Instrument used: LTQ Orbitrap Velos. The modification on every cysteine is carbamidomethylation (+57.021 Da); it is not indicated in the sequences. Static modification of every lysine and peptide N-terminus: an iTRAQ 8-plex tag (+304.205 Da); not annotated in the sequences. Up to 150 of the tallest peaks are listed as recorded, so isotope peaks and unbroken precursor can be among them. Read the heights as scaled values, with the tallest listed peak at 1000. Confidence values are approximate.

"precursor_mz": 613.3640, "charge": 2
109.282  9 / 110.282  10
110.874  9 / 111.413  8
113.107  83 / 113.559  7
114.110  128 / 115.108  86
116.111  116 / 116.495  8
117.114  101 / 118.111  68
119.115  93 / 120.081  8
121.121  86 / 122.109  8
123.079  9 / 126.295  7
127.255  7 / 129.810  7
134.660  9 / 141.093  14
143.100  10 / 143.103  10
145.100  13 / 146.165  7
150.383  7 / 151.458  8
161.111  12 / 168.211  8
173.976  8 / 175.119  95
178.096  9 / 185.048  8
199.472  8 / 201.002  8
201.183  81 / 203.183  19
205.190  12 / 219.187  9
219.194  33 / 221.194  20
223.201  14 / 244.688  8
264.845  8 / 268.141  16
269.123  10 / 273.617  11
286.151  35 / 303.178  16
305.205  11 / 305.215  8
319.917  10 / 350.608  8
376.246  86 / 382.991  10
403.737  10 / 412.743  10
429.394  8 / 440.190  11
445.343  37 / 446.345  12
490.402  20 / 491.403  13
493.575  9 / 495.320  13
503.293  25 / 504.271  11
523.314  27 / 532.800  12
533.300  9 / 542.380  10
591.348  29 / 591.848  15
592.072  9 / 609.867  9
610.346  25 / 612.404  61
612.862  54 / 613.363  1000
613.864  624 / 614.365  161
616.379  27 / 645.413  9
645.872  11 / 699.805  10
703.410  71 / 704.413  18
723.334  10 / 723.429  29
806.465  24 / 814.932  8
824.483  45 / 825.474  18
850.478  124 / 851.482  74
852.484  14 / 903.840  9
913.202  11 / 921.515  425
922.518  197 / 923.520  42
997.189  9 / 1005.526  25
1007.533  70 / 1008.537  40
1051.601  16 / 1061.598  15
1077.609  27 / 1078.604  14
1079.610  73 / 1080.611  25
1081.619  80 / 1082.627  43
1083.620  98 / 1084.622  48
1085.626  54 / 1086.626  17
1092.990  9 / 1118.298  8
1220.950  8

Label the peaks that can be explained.
y1+ 175.119 | y2+ 303.178 | y4+ 503.293 | y5+ 616.379 | y6+ 703.410 | y7+ 850.478 | b1+ 376.246 | b2+ 523.314 | b3+ 610.346 | b4+ 723.429 | b5+ 824.483 | b7+ 1051.601 | y2-NH3+ 286.151 | b5-H2O+ 806.465 | a2+ 495.320 | precursor++ 613.363 | intact tag 305.215 | reporter ion 113.107 | reporter ion 114.110 | reporter ion 115.108 | reporter ion 116.111 | reporter ion 117.114 | reporter ion 118.111 | reporter ion 119.115 | reporter ion 121.121 | precursor++ iso1 613.864 | precursor++ iso2 614.365 | y6+ iso1 704.413 | b5+ iso1 825.474 | y7+ iso1 851.482 | y7+ iso2 852.484

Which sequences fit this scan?
AFSLTVQR
Confidence: 99%